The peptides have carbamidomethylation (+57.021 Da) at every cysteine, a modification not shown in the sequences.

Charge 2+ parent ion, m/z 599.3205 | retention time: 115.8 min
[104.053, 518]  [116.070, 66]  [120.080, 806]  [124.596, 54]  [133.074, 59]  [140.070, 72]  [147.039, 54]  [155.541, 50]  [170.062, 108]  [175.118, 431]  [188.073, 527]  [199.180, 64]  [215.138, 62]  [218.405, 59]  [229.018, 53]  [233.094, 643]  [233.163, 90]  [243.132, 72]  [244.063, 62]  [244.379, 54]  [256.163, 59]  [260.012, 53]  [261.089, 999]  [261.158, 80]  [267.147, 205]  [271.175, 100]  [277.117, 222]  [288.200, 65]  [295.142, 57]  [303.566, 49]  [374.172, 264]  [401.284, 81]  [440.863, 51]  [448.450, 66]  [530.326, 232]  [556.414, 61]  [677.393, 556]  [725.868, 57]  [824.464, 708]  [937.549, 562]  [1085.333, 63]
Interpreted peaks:
175.118	y1 +R
288.200	y2 +L
401.284	y3 +I
530.326	y4 +E
677.393	y5 +F
824.464	y6 +F
937.549	y7 +L
261.089	b2 +ME
374.172	b3 +L
271.175	y2-NH3
233.094	a2
215.138	internal EL-CO
233.163	internal LF-CO
243.132	internal EL
261.158	internal LF
267.147	internal FF-CO
277.117	internal FE
295.142	internal FF
104.053	immonium M
120.080	immonium F
Leading candidate: MELFFEILR, 99%
Modifications: none | Molecular formula: C57H88N12O14S | Theoretical neutral mass: 1196.6264 Da | Precursor error: +0.1 ppm | Share of listed intensity explained: 79% | Backbone bonds with an ion: 7 of 8 | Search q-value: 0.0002 | Protein match: Ubiquitin-like domain-containing protein (Bma-elb-1, A0A4E9F7E9) | Protein positions: 14-22 | Organism: Brugia malayi | Measured neutral mass: 1196.626 Da | Order taken from the database: M1-E2

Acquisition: Organism: Brugia malayi. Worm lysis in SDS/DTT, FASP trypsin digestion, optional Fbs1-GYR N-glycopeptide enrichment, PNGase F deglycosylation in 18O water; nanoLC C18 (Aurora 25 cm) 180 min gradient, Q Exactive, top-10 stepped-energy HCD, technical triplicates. Sample conditions: material: whole worms; time: adult female; treatment: PNGase F deglycosylation in 18O water; extract: total tryptic peptides (no enrichment). Enzyme used for proteolysis: trypsin. These are HCD spectra acquired on Q Exactive.